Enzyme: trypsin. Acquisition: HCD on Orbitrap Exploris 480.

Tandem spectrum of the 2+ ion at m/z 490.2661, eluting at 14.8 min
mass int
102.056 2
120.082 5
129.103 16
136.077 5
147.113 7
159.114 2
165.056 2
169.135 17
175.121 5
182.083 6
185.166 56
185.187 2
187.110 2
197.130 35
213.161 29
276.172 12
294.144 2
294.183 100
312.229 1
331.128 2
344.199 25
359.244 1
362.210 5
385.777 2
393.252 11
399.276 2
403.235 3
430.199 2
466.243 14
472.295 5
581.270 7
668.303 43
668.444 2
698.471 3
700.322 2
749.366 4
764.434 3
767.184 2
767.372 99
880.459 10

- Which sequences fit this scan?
  * VIVSDQYR [99%]

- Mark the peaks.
  Imm-Y at 136.077 | int VS-CO at 159.114 | y1 at 175.121 | a2 at 185.166 | int VS at 187.110 | b2 at 213.161 | b3 at 312.229 | int SDQ at 331.128 | y3 at 466.243 | y4 at 581.270 | y5 at 668.303 | y6-H2O at 749.366 | y6 at 767.372 | y7 at 880.459

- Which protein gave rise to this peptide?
  Succinyl-CoA synthetase subunit beta (GFC01_12890, A0A6N7ISM7, Desulfofundulus thermobenzoicus), residues 105 to 112.